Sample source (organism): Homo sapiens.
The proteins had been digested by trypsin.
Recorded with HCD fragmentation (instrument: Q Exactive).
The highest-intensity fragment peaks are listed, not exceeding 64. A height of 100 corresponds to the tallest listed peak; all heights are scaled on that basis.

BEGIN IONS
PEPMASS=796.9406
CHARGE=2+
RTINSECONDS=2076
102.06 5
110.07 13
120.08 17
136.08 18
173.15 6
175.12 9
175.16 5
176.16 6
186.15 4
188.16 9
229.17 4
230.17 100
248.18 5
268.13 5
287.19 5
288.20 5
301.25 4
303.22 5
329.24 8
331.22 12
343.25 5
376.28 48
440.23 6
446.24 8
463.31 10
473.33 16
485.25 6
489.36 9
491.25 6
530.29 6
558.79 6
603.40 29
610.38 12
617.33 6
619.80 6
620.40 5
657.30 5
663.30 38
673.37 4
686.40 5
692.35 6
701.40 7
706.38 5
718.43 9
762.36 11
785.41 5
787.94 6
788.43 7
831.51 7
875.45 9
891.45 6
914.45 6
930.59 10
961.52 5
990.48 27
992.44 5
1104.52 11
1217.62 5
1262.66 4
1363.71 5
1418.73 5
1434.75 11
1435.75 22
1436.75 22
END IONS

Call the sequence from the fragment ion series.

The precursor's neutral mass is 1591.867 Da, given m/z 796.9406 and charge 2+.

The y series is read from the C-terminus and starts from water plus a proton (19.018):
y1 376.28: +357.26 = K(+229.16)
y2 489.36: +113.08 = L/I
y3 603.40: +114.04 = N
y4 718.43: +115.03 = D
y5 831.51: +113.08 = L/I
y6 930.59: +99.08 = V
y(n) 1262.66: +332.07 = a gap, left open
Going from the last y ion to the whole peptide (MH+): 330.21 = T with the terminal +229.16

Reading the b ions from the N-terminus, with a proton (1.007) as the start:
b1 331.22: +330.21 = T with the terminal +229.16
b2 491.25: +160.03 = C(+57.02)
b4 663.30: +172.05 = tentatively D + G, order unknown
b5 762.36: +99.06 = V
b6 875.45: +113.09 = L/I
b7 990.48: +115.03 = D
b8 1104.52: +114.04 = N
Subtract the last b ion from the whole peptide (MH+, less water): 470.34 = tentatively K(+229.16) + L/I, order unknown

The steps fix (tmt)-TC(cam){172.05}VLDNLK(tmt), where a mass stands for residues that they leave open. Leu and Ile weigh the same, so both are written L.

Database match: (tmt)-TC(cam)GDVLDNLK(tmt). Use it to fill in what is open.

172.05 Da is GD, whose residues add up to 172.048.
The whole peptide comes to 1591.865 Da, against 1591.867 measured.

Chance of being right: 0.99
What each peak is:
230.17 cleaved tag
303.22 a1+
331.22 b1+
376.28 y1+
489.36 y2+
491.25 b2+
603.40 y3+
663.30 b4+
701.40 y4-NH3+
718.43 y4+
762.36 b5+
787.94 p-H2O++
788.43 p-NH3++
831.51 y5+
875.45 b6+
930.59 y6+
990.48 b7+
1104.52 b8+
1262.66 y9+